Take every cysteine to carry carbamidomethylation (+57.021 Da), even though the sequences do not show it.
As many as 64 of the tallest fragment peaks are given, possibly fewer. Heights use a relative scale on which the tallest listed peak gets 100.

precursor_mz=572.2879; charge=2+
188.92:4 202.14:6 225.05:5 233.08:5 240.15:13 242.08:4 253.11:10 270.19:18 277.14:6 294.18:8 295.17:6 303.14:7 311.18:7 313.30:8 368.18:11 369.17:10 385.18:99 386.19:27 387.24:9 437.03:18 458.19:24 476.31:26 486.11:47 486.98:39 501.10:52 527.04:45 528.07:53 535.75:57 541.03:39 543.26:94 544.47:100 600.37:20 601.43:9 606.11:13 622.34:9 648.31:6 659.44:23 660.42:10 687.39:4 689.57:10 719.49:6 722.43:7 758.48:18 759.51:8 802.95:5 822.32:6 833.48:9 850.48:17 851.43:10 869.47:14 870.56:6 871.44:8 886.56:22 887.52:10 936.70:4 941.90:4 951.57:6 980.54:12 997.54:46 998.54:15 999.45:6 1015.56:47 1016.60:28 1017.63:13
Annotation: 240.15 = b2-H2O | 277.14 = y2-NH3 | 294.18 = y2 | 368.18 = b3-H2O | 544.47 = y4 | 600.37 = b5 | 601.43 = b5 isotope | 659.44 = y5 | 660.42 = y5 isotope | 687.39 = b6 | 758.48 = y6 | 759.51 = y6 isotope | 833.48 = b7-NH3 | 850.48 = b7 | 851.43 = b7 isotope | 869.47 = y7-NH3 | 870.56 = y7-NH3 isotope | 886.56 = y7 | 887.52 = y7 isotope | 980.54 = b8-NH3 | 997.54 = b8 | 1015.56 = y8 | 1016.60 = y8 isotope
Leading candidate: KEQVDSYFK
ID confidence: very high, 99%
Modified residues: none
Elemental formula: C52H78N12O17
Error: +0.4 ppm
Cleavages seen: 8 of 8
Stretches of unproven order: none

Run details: Sample source (organism): Populus tremula x Populus alba. The study asks whether poplar LYM2 paralogs and PcLYM2-2 splice variants are made as proteins and bind chitin. Leaf protein extracts of soil-grown grey poplar were enriched on chitin magnetic beads, and the pull-downs were separated by SDS-PAGE, digested in-gel and analysed by LC-MS/MS; there is no control group. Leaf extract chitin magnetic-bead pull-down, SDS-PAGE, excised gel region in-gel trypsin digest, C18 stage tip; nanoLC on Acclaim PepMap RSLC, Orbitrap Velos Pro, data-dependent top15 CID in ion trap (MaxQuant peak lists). Sample details: strain: INRA 717-1B4; material: leaf; extract: chitin bead affinity pull-down, SDS-PAGE gel slice in-gel tryptic digest. Proteolysis was carried out with trypsin. These spectra were measured on LTQ Orbitrap Velos. The fragment scans are low resolution (about ±0.5 m/z).